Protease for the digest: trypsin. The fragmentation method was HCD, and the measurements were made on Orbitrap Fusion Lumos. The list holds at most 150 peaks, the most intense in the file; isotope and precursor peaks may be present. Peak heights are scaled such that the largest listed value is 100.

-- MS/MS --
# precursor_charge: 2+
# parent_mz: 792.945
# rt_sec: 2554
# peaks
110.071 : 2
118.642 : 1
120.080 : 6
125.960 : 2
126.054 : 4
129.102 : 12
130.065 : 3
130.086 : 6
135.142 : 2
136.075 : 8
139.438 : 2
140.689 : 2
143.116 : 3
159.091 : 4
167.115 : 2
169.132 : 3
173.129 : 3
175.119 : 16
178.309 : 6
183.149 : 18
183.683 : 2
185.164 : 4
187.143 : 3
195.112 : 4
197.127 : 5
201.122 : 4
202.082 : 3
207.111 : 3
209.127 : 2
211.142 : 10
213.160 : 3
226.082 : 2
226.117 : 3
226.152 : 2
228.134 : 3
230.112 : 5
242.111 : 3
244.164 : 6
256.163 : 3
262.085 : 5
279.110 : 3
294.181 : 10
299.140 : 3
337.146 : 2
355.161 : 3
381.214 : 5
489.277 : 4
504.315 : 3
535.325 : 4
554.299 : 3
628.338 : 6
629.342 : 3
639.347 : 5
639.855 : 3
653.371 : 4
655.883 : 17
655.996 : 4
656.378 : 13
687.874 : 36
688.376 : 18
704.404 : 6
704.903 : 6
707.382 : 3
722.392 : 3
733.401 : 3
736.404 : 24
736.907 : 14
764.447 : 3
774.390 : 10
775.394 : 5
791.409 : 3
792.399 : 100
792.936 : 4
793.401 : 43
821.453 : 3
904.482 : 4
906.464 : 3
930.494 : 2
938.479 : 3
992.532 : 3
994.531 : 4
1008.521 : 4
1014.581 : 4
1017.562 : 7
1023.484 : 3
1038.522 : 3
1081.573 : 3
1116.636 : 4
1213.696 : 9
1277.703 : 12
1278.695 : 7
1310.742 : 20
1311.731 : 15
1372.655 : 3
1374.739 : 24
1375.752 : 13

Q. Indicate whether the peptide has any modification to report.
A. Yes, this peptide has oxidation on M7.

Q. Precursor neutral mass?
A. 1583.875 Da, where the mass equals 2 times (m/z − 1.00728).

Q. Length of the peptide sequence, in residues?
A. Number of residues: 14.

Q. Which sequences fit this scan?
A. IPPPVIM(+15.99)VQNVSFK (0.99)

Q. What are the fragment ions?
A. 120.080 imm. F, 129.102 y1-H2O, 130.086 y1-NH3, 183.149 a2, 211.142 b2, 294.181 y2, 381.214 y3, 504.315 b5, 554.299 int. PPVIM(+15.99), 639.347 y11++, 639.855 y11++ M+1, 653.371 int. PPVIM(+15.99)V, 655.883 y12-CH4SO++, 687.874 y12++, 688.376 y12++ M+1, 704.404 y13-CH4SO++, 704.903 y13-CH4SO++ M+1, 722.392 y6, 736.404 y13++, 736.907 y13++ M+1, 764.447 b7, 821.453 y7, 1081.573 y9, 1116.636 y10-CH4SO, 1213.696 y11-CH4SO, 1277.703 y11, 1310.742 y12-CH4SO, 1374.739 y12, 1375.752 y12 M+1

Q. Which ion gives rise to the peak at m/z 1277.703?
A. The identity of the m/z 1277.703 peak is y11: the last 11 residues (PVIMVQNVSFK), charge 1+.